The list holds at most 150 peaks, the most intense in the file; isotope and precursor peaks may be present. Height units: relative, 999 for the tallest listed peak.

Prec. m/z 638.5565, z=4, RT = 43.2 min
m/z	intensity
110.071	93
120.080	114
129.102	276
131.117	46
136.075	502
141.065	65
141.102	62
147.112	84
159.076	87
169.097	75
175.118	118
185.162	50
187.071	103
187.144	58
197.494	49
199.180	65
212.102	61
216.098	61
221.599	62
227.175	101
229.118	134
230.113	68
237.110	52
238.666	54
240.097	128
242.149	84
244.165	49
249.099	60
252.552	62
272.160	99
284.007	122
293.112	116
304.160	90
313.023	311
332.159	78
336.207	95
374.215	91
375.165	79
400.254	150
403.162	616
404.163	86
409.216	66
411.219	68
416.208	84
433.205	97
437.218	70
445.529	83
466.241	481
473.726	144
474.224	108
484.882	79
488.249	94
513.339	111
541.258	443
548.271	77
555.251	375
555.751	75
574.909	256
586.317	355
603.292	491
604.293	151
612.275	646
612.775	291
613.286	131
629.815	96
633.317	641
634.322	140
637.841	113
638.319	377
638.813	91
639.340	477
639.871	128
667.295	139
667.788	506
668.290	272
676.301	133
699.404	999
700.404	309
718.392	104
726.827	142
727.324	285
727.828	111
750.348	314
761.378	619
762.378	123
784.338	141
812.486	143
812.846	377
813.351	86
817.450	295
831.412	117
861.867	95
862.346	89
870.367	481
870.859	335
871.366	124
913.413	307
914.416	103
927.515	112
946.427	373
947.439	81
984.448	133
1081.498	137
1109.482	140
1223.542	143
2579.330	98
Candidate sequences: {"GELKSALLDGDTQNYDLDHGFSR": "very high"}
Elemental formula: C109H167N31O40 | Calculated mass: 2550.1987 Da | Share of listed intensity explained: 50% | Cleavages seen: 16 of 22 | From protein: BTB/POZ domain-containing protein 9 (BTBD9, Q96Q07) | Taxon: Homo sapiens
Peak labels: 699.404 [b7], 612.275 [y10 2+], 667.788 [y11-NH3 2+], 136.075 [immonium Y], 603.292 [y5], 466.241 [y4], 870.367 [y15 2+], 812.846 [y14 2+], 555.251 [y9 2+], 946.427 [y8], 586.317 [b6], 700.404 [b7 13C], 612.775 [y10 2+ 13C], 668.290 [y11-NH3 2+ 13C], 604.293 [y5 13C], 400.254 [LKSA internal], 473.726 [y8 2+], 812.486 [b8], 1223.542 [y10], 726.827 [y12 2+], 784.338 [y13 2+], 1109.482 [y9], 667.295 [y11-H2O 2+], 229.118 [LD internal], 676.301 [y11 2+], 175.118 [y1], 831.412 [y7], 120.080 [immonium F], 927.515 [b9], 474.224 [y8 2+ 13C], 187.071 [b2], 227.175 [LL internal], 272.160 [a3], 861.867 [y15-NH3 2+], 110.071 [immonium H], 159.076 [a2], 813.351 [y14 2+ 13C], 416.208 [y7 2+], 484.882 [y12 3+], 555.751 [y9 2+ 13C], 411.219 [b4-NH3], 230.113 [TQ internal], 409.216 [y3], 199.180 [LL-CO internal], 212.102 [TQ-H2O internal]

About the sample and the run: Organism: Homo sapiens. The digesting enzyme was trypsin. Fragmentation technique: HCD.